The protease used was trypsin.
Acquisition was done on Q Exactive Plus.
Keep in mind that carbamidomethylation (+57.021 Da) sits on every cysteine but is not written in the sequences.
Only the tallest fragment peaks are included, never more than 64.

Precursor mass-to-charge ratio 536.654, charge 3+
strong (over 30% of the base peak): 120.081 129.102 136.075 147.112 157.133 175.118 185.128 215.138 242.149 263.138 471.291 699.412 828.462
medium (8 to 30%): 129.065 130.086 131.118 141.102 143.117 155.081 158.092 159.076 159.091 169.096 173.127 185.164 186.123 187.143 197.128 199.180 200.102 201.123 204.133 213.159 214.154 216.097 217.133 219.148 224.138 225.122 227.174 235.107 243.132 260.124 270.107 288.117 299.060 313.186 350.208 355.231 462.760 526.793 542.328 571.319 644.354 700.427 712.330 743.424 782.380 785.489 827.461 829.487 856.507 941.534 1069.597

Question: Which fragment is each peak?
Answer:
147.112 y1
699.412 y6
350.208 y6^2+
828.462 y7
941.534 y8
1069.597 y9
185.128 b2
313.186 b3
129.102 y1-H2O
130.086 y1-NH3
462.760 y8-NH3^2+
526.793 y9-NH3^2+
157.133 a2
355.231 QLL internal

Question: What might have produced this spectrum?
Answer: LAQLLQLEPARVEK
ID confidence: 99%

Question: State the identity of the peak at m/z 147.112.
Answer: The peak at m/z 147.112 belongs to y1, i.e. the last residue (K), charge 1+.

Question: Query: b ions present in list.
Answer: b2 and b3.